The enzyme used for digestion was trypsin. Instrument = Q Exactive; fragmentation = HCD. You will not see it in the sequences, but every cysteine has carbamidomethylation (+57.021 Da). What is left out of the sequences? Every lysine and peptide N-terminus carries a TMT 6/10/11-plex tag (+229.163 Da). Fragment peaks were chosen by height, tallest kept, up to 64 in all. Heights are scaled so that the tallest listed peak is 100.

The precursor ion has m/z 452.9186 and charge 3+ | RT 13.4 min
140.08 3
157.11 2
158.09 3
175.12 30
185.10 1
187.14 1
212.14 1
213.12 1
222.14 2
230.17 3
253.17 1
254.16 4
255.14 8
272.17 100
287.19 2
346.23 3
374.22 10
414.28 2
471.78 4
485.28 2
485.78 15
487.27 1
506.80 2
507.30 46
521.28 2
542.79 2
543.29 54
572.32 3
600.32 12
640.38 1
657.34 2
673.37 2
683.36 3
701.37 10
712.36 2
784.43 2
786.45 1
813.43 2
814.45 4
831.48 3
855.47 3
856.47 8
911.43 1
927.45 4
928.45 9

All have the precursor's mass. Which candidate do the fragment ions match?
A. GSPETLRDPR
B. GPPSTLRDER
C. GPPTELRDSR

A, i.e. GSPETLRDPR. b and y ions matched to peaks: 8 for A, 2 for B and 2 for C.

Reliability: secure
Identified fragments: y(1)-H2O = 157.11; y(1)-NH3 = 158.09; y(1) = 175.12; cleaved tag = 230.17; y(2)-H2O = 254.16; y(2)-NH3 = 255.14; y(2) = 272.17; b(1) = 287.19; a(2) = 346.23; b(2) = 374.22; b(7)²⁺ = 485.78; a(4) = 572.32; b(4) = 600.32; a(5) = 673.37; b(5)-H2O = 683.36; b(5) = 701.37; PETLRD internal = 712.36; a(6) = 786.45; b(6) = 814.45